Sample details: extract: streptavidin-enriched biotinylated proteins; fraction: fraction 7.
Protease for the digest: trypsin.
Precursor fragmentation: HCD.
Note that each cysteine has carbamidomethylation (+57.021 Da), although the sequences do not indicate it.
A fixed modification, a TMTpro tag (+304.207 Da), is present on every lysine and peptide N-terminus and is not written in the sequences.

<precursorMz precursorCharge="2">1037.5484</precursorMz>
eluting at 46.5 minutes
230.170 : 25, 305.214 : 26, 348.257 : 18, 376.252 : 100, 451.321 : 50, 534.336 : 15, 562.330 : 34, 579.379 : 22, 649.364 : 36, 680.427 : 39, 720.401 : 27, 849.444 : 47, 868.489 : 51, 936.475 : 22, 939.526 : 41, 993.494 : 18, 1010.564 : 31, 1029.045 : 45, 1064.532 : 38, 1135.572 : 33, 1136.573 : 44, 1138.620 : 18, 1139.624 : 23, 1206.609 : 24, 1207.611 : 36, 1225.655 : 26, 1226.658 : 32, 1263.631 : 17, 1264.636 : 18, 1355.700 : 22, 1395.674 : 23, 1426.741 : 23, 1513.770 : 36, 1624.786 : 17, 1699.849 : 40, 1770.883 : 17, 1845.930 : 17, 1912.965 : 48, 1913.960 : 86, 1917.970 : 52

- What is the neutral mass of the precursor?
  It comes to 2073.082 Da, via (m/z − 1.00728) × 2.

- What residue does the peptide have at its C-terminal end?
  Lysine [K].

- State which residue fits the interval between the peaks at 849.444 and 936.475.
  The residue mass of serine (S) is 87.032, which matches the gap of 87.031.

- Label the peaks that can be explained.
  451.321 y1 +K
579.379 y2 +Q
680.427 y3 +T
868.489 y5 +GM
939.526 y6 +A
1010.564 y7 +A
1138.620 y9 +GA
1225.655 y10 +S
376.252 b1 +A
562.330 b2 +W
649.364 b3 +S
720.401 b4 +A
849.444 b5 +E
936.475 b6 +S
993.494 b7 +G
1064.532 b8 +A
1135.572 b9 +A
1206.609 b10 +A
1263.631 b11 +G
348.257 a1
534.336 a2
1029.045 parent-NH3(2+)
305.214 tag ion
1136.573 b9 iso1
1139.624 y9 iso1
1226.658 y10 iso1
1264.636 b11 iso1

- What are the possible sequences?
  1. AWSAESGAAAGMTQK, near certain, 99%

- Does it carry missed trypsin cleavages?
  There are none.

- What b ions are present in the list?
  b1, b2, b3, b4, b5, b6, b7, b8, b9, b10 and b11.

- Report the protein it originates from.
  Phosphatidylinositol 4-phosphate 5-kinase type-1 gamma (Pip5k1c, O70161), residues 22 to 36.